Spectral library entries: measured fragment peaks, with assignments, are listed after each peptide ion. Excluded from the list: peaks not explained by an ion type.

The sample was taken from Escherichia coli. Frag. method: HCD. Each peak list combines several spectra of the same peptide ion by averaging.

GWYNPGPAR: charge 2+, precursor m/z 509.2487
136.076	51	immonium Y
157.109	2	y1-H2O+
158.092	3	y1-NH3+
159.092	15	immonium W
175.119	21	y1+
216.114	38	a2+
226.119	3	internal GPA
244.109	52	b2+
249.145	8	y5++
250.119	4	internal YN-CO
278.113	8	internal YN
323.172	4	internal PGPA
326.182	5	y3-NH3+
343.209	7	y3+
383.203	3	y4-NH3+
400.230	12	y4+
407.172	4	b3+
480.259	11	y5-NH3+
497.283	100	y5+
594.300	6	y6-NH3+
611.327	32	y6+
774.389	44	y7+
Assignment confidence: almost certain, 99%

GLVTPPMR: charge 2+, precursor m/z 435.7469
70.066	47	immonium P
72.081	100	immonium V
74.061	6	immonium T
86.097	89	immonium L/I
104.053	3	immonium M
112.087	2	immonium R-NH3
143.118	35	a2+
158.092	2	y1-NH3+
171.113	23	b2+
173.128	8	internal VT-CO
175.119	14	y1+
183.113	2	internal VT-H2O
185.165	64	internal LV-CO
199.108	9	internal TP
201.123	13	internal VT
213.160	16	internal LV
250.636	16	y4++
270.181	6	b3+
371.229	3	b4+
403.212	6	y3+
426.744	2	p-H2O++
483.239	4	y4-NH3+
500.265	31	y4+
601.312	18	y5+
700.380	8	y6+
Assignment confidence: almost certain, 99%